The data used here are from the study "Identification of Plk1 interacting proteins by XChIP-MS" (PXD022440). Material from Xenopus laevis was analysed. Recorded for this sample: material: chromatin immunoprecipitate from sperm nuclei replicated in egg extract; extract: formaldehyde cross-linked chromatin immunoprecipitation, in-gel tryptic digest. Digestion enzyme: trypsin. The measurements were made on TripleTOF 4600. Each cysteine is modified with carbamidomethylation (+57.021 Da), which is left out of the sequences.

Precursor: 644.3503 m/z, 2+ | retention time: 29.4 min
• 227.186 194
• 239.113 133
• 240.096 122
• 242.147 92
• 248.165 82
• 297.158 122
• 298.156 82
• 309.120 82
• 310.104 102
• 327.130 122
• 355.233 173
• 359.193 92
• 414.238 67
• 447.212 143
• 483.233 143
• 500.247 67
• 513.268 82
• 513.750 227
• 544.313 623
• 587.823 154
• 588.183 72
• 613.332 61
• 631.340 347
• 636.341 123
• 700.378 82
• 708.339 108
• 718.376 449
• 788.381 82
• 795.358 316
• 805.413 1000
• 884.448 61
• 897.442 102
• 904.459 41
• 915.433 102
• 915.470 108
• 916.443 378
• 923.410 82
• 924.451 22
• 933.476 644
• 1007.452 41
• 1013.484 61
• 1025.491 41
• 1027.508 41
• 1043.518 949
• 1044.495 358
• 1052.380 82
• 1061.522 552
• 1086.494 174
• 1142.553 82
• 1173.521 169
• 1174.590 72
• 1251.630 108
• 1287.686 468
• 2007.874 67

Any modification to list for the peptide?
No, nothing to report.

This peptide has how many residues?
The peptide has 12 residues.

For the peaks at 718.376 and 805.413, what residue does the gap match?
Gap 87.037: serine (S), residue mass 87.032.

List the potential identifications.
ILQQSSSPAQTK 0.99

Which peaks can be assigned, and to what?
{"y8": 805.413, "y10-H2O": 1043.518, "y9": 933.476, "y5": 544.313, "y10": 1061.522, "y7": 718.376, "y9-NH3": 916.443, "y10-NH3": 1044.495, "y6": 631.340, "b3": 355.233, "internal-PAQ": 297.158, "y9-H2O": 915.470, "y3-NH3": 359.193, "y2": 248.165, "y8-NH3": 788.381, "y11": 1174.590, "y6-H2O": 613.332}

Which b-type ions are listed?
b3.